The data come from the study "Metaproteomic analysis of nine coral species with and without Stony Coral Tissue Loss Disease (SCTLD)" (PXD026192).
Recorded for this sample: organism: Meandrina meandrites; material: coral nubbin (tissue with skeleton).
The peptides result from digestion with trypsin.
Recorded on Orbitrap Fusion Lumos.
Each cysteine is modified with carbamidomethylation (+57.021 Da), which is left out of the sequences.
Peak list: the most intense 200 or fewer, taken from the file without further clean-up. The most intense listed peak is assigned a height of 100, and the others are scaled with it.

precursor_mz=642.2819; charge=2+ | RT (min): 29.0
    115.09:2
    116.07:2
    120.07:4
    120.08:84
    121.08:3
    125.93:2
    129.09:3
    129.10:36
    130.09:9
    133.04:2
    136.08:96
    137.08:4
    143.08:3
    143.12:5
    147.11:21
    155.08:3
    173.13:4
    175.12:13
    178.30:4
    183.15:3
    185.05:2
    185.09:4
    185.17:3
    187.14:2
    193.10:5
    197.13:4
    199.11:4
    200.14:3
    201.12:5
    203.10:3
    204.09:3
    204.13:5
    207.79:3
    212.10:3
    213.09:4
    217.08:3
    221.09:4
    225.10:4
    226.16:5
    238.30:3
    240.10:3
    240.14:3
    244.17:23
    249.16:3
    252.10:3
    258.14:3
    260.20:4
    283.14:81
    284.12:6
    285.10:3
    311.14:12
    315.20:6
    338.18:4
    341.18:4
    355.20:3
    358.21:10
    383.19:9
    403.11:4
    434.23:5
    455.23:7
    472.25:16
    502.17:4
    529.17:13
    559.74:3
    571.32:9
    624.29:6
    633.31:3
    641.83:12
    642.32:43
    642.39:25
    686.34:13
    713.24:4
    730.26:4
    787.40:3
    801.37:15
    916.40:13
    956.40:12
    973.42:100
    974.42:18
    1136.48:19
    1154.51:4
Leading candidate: FYGDDDVNNPK, high
Mods: none
Elemental formula: C56H78N14O21
Monoisotopic mass: 1282.5466 Da
Mass error: +2.1 ppm
Share of listed intensity explained: 70%
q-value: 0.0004
Neutral mass: 1282.549 Da
Annotated peaks:
m/z 120.08: imm. F
m/z 121.08: imm. F+i
m/z 129.10: y(1)-18
m/z 130.09: y(1)-17
m/z 136.08: imm. Y
m/z 137.08: imm. Y+i
m/z 147.11: y(1)
m/z 193.10: internal-YG-28
m/z 212.10: internal-NP
m/z 221.09: internal-YG
m/z 226.16: y(2)-18
m/z 244.17: y(2)
m/z 283.14: a(2)
m/z 311.14: b(2)
m/z 341.18: y(3)-17
m/z 358.21: y(3)
m/z 403.11: internal-GDDD
m/z 455.23: y(4)-17
m/z 472.25: y(4)
m/z 559.74: y(10)-18^2
m/z 571.32: y(5)
m/z 686.34: y(6)
m/z 713.24: b(6)
m/z 801.37: y(7)
m/z 916.40: y(8)
m/z 956.40: y(9)-17
m/z 973.42: y(9)
m/z 974.42: y(9)+i
m/z 1136.48: y(10)